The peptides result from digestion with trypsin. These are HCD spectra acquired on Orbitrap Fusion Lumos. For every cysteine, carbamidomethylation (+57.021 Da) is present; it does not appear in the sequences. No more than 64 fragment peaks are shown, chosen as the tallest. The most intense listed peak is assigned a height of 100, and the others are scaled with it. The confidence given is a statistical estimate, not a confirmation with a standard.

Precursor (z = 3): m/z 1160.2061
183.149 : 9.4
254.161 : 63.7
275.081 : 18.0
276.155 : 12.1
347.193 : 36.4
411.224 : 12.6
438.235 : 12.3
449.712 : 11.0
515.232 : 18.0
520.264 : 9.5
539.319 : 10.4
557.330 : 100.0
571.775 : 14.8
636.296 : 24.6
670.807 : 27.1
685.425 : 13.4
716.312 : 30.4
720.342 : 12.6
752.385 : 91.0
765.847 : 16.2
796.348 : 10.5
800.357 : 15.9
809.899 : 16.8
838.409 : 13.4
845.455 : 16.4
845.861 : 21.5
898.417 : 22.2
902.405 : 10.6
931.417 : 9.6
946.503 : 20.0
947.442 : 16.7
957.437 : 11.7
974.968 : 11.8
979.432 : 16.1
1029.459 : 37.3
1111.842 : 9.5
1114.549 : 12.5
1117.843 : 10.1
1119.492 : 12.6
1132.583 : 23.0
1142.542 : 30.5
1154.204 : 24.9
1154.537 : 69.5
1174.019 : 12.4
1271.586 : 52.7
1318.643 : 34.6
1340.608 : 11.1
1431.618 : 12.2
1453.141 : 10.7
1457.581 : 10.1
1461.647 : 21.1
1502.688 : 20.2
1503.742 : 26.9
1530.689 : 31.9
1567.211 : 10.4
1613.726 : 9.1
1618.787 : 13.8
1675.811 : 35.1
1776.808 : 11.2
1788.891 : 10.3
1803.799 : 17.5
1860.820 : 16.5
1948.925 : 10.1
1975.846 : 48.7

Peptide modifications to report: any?
Yes. To be listed: deamidation on N17.

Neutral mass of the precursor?
Multiplying (m/z − 1.00728) by 3 gives a neutral mass of 3477.596 Da.

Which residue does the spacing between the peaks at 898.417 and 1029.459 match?
A residue mass of 131.040, that of methionine (M), matches the observed gap of 131.042.

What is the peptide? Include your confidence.
RPHETGGYMLECVCLGN[Deamidated]GKGEWTCKPIAEK, confident

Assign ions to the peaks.
- b2, 254.161
- y2, 276.155
- y3, 347.193
- PIAE internal, 411.224
- b8^2, 449.712
- b9^2, 515.232
- b4, 520.264
- y5-H2O, 539.319
- y5, 557.330
- b10^2, 571.775
- b11^2, 636.296
- y6, 685.425
- b12^2, 716.312
- y13^2, 752.385
- b13^2, 765.847
- y14^2, 809.899
- y15^2, 838.409
- y7, 845.455
- b14^2, 845.861
- b8, 898.417
- b15^2, 902.405
- y8, 946.503
- y17^2, 974.968
- b9, 1029.459
- a10, 1114.549
- y9, 1132.583
- b10, 1142.542
- precursor-H2O^3, 1154.204
- precursor-NH3^3, 1154.537
- b21^2, 1174.019
- b11, 1271.586
- y11, 1318.643
- b12, 1431.618
- b25-NH3^2, 1453.141
- b25^2, 1461.647
- a13, 1502.688
- b13, 1530.689
- y14, 1618.787
- y15, 1675.811
- y16, 1788.891
- b15, 1803.799
- b16, 1860.820
- y17, 1948.925
- b17, 1975.846

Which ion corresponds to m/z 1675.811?
m/z 1675.811 is due to y15, that is, the last 15 residues (GNGKGEWTCKPIAEK), charge 1+.

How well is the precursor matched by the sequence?
The deviation from the calculated m/z of 1160.2052 is +0.8 ppm.